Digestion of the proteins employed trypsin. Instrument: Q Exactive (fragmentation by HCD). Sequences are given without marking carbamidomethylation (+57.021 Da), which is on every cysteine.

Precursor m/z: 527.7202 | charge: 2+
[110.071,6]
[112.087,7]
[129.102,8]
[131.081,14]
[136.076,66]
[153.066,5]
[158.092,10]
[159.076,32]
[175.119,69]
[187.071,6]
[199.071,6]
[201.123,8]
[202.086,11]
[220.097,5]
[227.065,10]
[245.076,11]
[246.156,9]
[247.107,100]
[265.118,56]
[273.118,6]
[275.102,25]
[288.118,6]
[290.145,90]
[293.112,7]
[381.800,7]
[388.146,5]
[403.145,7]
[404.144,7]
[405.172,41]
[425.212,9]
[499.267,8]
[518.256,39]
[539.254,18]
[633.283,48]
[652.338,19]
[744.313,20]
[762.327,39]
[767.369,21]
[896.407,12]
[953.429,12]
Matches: {"EYEDLDDR": "high, 99%"}
Molecular formula: C43H63N11O20
Theoretical neutral mass: 1053.4251 Da
Error: +0.7 ppm
Explained intensity: 63%
Cleavages seen: 6 of 7
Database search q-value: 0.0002
What each peak is: immonium R-NH3 at 112.09, immonium Y at 136.08, y1-NH3 at 158.09, y1 at 175.12, int(ED-H2O) at 227.07, int(ED) at 245.08, a2 at 265.12, y2-NH3 at 273.12, b2-H2O at 275.10, y2 at 290.15, b2 at 293.11, y3-NH3 at 388.15, b3-H2O at 404.14, y3 at 405.17, y4 at 518.26, y5 at 633.28, y6-H2O at 744.31, y6 at 762.33